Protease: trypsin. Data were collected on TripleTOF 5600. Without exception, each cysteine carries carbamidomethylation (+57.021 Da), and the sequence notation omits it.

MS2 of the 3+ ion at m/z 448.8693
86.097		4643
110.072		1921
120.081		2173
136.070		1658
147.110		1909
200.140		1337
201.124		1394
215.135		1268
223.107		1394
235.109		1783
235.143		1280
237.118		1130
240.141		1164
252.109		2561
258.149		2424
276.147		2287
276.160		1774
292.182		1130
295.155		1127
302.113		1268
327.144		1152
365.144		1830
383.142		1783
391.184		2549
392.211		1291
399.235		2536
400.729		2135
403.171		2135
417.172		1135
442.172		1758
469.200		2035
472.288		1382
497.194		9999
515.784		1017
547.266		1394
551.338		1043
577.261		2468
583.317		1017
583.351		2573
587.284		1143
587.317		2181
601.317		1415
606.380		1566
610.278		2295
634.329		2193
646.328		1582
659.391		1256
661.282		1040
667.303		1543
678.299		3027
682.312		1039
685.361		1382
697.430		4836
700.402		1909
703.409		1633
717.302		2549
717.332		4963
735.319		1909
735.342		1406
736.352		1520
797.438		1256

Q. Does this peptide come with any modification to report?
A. No modification to report.

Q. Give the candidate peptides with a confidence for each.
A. HNMNIGTWDEK
P(correct): 0.99

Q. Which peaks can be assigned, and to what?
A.
147.11 → y1+ +K
276.16 → y2+ +E
391.18 → y3+ +D
577.26 → y4+ +W
678.30 → y5+ +T
735.34 → y6+ +G
252.11 → b2+ +HN
383.14 → b3+ +M
497.19 → b4+ +N
610.28 → b5+ +I
667.30 → b6+ +G
258.15 → y2-H2O+
661.28 → y5-NH3+
717.33 → y6-H2O+
365.14 → b3-H2O+
469.20 → b8-NH3++
302.11 → WD internal
86.10 → immonium L/I
110.07 → immonium H

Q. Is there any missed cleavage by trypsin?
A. Missed cleavages: none.